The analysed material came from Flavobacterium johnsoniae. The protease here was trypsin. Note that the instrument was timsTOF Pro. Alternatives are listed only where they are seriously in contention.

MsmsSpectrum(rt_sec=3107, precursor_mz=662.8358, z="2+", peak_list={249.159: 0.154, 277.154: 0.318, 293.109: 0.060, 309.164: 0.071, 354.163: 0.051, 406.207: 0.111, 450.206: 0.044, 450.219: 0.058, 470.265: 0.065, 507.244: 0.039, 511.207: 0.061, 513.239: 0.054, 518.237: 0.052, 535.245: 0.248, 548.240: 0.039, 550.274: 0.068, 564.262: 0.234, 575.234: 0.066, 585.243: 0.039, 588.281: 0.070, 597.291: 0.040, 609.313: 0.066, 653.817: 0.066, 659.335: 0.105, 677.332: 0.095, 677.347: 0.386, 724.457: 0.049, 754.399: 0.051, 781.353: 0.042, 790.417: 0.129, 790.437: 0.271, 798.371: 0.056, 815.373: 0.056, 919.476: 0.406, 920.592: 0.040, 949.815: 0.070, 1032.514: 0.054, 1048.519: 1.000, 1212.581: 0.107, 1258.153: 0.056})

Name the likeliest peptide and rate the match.
LYEELLNDTSK [0.99]

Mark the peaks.
y4 at 450.219, y5 at 564.262, y6 at 677.347, y7 at 790.437, y8 at 919.476, y9 at 1048.519, b2 at 277.154, b4 at 535.245, y6-H2O at 659.335, y10-H2O++ at 597.291, a2 at 249.159, a4 at 507.244, internal ELLN at 470.265

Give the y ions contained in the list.
y4, y5, y6, y7, y8 and y9.

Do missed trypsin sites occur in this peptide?
There are none.